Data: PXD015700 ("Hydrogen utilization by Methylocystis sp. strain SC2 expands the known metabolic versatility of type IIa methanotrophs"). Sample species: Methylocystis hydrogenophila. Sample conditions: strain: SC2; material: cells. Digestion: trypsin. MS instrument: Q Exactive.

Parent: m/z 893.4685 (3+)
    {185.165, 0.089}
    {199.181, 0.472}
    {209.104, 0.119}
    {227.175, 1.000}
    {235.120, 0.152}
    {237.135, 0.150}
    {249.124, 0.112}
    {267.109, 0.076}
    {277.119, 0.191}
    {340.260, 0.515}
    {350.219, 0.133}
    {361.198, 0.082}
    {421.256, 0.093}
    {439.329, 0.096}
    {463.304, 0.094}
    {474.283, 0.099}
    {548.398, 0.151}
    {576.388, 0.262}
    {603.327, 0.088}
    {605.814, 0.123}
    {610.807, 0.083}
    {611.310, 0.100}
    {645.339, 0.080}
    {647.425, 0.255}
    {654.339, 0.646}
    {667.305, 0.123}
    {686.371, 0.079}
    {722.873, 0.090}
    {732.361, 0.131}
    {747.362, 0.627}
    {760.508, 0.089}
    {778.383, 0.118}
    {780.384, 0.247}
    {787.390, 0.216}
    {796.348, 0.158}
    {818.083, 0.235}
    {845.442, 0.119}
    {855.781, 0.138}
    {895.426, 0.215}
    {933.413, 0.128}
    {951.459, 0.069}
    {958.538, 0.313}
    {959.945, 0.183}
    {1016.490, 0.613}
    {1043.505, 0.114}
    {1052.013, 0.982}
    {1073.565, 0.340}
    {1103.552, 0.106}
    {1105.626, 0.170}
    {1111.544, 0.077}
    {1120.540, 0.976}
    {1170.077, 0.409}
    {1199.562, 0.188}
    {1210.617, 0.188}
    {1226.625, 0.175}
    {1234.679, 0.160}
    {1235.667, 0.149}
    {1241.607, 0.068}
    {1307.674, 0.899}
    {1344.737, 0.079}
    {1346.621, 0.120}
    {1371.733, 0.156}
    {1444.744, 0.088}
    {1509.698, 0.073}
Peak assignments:
a2 199.181
internal HA 209.104
b2 227.175
internal HP 235.120
internal VH 237.135
internal EH 267.109
b3 340.260
internal IVH 350.219
y2 361.198
internal IVHA 421.256
b4 439.329
internal LIVH 463.304
y3 474.283
b5 576.388
y4 603.327
y9²⁺ 605.814
y10-H2O²⁺ 645.339
b6 647.425
y10²⁺ 654.339
b12²⁺ 686.371
y11²⁺ 722.873
y5 732.361
b7 760.508
y12-H2O²⁺ 778.383
y19³⁺ 780.384
y12²⁺ 787.390
y20³⁺ 818.083
y6 845.442
y21³⁺ 855.781
y14²⁺ 895.426
y7 958.538
y15²⁺ 959.945
y16²⁺ 1016.490
y17-NH3²⁺ 1043.505
y17²⁺ 1052.013
y8 1073.565
b10 1105.626
y18-H2O²⁺ 1111.544
y18²⁺ 1120.540
y19²⁺ 1170.077
y9 1210.617
y20²⁺ 1226.625
b11 1234.679
y10 1307.674
b12 1371.733
y11 1444.744
Top candidate: ILIVHALETDEHPHDLLEEIWR (very high)
Modified residues: none
Calculated mass: 2677.3864 Da
Mass error: -1.0 ppm
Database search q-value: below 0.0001
Protein: Class I SAM-dependent methyltransferase (F7D13_12345, A0ABX6EL80)
Position in protein: 102-123
Precursor neutral mass: 2677.384 Da
Order taken from the database: T9-D10, W21-R22